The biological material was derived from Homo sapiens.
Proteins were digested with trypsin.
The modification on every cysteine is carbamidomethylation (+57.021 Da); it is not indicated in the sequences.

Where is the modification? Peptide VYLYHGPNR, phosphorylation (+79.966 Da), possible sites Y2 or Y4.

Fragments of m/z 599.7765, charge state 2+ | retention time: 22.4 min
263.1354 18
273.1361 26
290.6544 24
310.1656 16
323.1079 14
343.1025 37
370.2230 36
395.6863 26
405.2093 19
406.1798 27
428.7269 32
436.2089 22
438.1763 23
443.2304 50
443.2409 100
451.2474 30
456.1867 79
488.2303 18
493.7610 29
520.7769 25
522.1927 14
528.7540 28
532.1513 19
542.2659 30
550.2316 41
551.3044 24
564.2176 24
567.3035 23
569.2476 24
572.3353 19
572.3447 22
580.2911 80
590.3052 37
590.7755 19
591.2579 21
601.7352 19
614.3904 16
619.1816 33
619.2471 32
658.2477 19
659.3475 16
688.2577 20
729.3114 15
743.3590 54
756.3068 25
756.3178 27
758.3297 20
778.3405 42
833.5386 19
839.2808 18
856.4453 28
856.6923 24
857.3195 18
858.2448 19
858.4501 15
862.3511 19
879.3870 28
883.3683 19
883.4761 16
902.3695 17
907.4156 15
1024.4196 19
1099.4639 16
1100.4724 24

b(2) at 343.1025, b(3) at 456.1867 and y(6) at 743.3590 will fit Y2 but will not fit Y4. The site is Y2: VY(ph)LYHGPNR.

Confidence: very high, 99%
Marked peaks:
290.6544: y(5)^2
343.1025: b(2)
406.1798: internal HGPN
428.7269: y(7)^2
438.1763: b(3)-18
443.2409: y(4)
456.1867: b(3)
550.2316: y(8)^2
580.2911: y(5)
590.7755: prec-18^2
591.2579: prec-17^2
619.2471: b(4)
743.3590: y(6)
756.3068: b(5)
856.4453: y(7)
1024.4196: b(8)
1099.4639: y(8)